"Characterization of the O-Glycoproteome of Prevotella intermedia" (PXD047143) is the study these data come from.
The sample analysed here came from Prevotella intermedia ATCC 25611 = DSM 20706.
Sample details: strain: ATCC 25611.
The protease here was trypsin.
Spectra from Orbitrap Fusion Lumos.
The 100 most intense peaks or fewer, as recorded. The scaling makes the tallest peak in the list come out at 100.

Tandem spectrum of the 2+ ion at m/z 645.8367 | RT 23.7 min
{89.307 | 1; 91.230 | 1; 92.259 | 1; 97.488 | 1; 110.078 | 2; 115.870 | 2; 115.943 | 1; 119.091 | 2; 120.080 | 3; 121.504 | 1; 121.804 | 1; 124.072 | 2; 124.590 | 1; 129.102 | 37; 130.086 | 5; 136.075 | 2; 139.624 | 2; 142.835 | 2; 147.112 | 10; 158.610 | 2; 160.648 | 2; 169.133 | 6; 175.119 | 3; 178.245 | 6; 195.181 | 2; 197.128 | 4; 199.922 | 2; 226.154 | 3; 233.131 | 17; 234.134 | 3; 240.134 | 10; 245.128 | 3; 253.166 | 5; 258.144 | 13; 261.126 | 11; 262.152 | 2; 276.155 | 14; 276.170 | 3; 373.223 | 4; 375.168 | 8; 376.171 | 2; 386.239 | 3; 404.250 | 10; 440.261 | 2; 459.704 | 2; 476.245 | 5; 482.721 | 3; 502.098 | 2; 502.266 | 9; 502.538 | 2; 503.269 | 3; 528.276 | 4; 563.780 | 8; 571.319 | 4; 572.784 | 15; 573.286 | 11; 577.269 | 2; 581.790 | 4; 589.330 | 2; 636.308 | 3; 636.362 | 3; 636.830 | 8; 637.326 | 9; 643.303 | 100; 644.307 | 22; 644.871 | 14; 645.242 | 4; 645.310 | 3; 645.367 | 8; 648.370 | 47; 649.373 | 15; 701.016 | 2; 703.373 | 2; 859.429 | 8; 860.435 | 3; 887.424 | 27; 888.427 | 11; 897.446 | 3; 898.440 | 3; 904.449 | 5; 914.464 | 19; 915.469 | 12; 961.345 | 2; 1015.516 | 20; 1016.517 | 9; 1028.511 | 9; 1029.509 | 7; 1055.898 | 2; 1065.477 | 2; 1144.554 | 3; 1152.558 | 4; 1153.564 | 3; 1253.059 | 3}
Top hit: LREEDPFKEK - high
Chemical formula: C57H91N15O19
Theoretical neutral mass: 1289.6616 Da
Matched intensity: 64%
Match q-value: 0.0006
Order taken from the database: L1-E4, P6-F7
Ion assignments: b(5) = 643.303, y(5) = 648.370, y(1)-H2O = 129.102, b(7) = 887.424, b(5) isotope = 644.307, b(8) = 1015.516, y(5) isotope = 649.373, b(9)^2 = 572.784, y(2) = 276.155, y(2)-H2O = 258.144, b(9)^2 isotope = 573.286, b(7) isotope = 888.427, y(1) = 147.112, y(3) = 404.250, internal PFKE = 502.266, p-NH3^2 = 637.326, b(8) isotope = 1016.517, p-H2O^2 = 636.830, a(7) = 859.429, b(9)-H2O^2 = 563.780, b(2)-NH3 = 253.166, y(1)-NH3 = 130.086, b(4) = 528.276, internal PFK = 373.223, internal PFKE isotope = 503.269, a(7) isotope = 860.435, b(9) = 1144.554, internal FK = 276.170, y(3)-H2O = 386.239, internal PF = 245.128, b(5) 2nd isotope = 645.310, immonium F = 120.080
Another precursor seems to contribute: M[Oxidation]INPNNINQSK/2 at m/z 644.82, with b(2) = 261.126, b(3) = 375.168, y(4) = 476.245, y(5) = 589.330, y(6) = 703.373, y(8) = 914.464, y(9) = 1028.511